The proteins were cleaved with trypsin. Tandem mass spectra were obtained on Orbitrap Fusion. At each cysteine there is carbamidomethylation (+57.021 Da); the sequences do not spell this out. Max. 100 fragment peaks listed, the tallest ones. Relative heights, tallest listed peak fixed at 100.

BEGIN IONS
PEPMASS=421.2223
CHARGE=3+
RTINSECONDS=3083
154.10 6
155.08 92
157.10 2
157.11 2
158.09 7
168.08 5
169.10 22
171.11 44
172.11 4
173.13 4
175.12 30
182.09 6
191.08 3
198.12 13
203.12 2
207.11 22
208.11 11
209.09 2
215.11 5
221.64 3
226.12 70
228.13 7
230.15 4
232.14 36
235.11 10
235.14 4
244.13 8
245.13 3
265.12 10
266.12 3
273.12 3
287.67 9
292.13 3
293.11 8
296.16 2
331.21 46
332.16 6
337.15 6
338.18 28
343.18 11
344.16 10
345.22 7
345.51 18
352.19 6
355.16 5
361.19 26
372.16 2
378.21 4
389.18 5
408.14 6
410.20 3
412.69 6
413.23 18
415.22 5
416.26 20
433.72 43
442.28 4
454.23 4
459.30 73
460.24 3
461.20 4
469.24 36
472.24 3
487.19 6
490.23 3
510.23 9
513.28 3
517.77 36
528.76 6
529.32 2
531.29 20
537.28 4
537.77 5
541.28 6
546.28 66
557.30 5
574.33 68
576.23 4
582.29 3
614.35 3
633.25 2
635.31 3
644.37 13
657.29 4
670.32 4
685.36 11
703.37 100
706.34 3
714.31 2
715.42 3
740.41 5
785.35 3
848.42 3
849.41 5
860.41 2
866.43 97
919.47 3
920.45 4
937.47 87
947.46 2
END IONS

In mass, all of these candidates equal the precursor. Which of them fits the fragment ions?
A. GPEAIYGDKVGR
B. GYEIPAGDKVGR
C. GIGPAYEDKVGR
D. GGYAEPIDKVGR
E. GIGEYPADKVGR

The answer is C, GIGPAYEDKVGR.

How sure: high, 99%
Peak identities: int GP = 155.08; int VG = 157.10; y1-H2O = 157.11; y1-NH3 = 158.09; int PA = 169.10; b2 = 171.11; y1 = 175.12; int AY-CO = 207.11; y2-NH3 = 215.11; y4-NH3 2+ = 221.64; int GPA = 226.12; b3 = 228.13; y4 2+ = 230.15; y2 = 232.14; int AY = 235.11; int DK = 244.13; int YE-CO = 265.12; y5 2+ = 287.67; int YE = 293.11; y3 = 331.21; int PAY = 332.16; y6-H2O 2+ = 343.18; y9 3+ = 345.51; y6 2+ = 352.19; b5-H2O = 378.21; int GPAY = 389.18; int YED = 408.14; parent-H2O 3+ = 415.22; y7 2+ = 433.72; y4-NH3 = 442.28; y4 = 459.30; y8-H2O 2+ = 460.24; int PAYE = 461.20; y8 2+ = 469.24; int EDKV = 472.24; y9 2+ = 517.77; y10-H2O 2+ = 537.28; y10-NH3 2+ = 537.77; b6-H2O = 541.28; y10 2+ = 546.28; y5-NH3 = 557.30; y5 = 574.33; int PAYED = 576.23; b7-H2O = 670.32; y6-H2O = 685.36; y6 = 703.37; b8-H2O = 785.35; y7-H2O = 848.42; y7-NH3 = 849.41; y7 = 866.43; y8-H2O = 919.47; y8-NH3 = 920.45; y8 = 937.47